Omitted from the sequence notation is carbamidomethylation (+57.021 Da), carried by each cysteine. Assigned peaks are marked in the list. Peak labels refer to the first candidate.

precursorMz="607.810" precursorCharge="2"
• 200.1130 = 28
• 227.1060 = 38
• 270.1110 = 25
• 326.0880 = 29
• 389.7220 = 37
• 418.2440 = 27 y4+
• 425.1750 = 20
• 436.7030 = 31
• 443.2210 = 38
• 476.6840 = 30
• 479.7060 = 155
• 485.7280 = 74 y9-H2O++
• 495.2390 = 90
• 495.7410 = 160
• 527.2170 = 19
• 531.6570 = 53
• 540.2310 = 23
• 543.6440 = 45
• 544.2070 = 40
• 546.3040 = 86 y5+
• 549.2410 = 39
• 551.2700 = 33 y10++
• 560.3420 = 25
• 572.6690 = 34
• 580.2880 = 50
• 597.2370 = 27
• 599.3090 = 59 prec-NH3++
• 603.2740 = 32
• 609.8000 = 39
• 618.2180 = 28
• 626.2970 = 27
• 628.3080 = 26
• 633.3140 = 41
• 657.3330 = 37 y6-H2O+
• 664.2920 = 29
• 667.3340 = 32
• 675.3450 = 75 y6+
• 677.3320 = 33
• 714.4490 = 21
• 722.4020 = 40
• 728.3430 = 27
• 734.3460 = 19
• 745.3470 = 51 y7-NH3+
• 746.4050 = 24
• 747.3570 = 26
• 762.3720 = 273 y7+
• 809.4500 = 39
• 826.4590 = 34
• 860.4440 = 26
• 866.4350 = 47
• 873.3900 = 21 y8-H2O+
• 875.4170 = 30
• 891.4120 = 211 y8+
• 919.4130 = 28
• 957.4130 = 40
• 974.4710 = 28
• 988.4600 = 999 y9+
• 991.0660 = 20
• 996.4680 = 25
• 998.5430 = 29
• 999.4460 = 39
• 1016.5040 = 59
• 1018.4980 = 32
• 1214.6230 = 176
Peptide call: LIPESEQATAR
Confidence: 90%
Bond coverage: 7 of 10
Measured neutral mass: 1213.605 Da

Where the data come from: Digestion protease: trypsin. The instrument in this experiment was timsTOF Pro.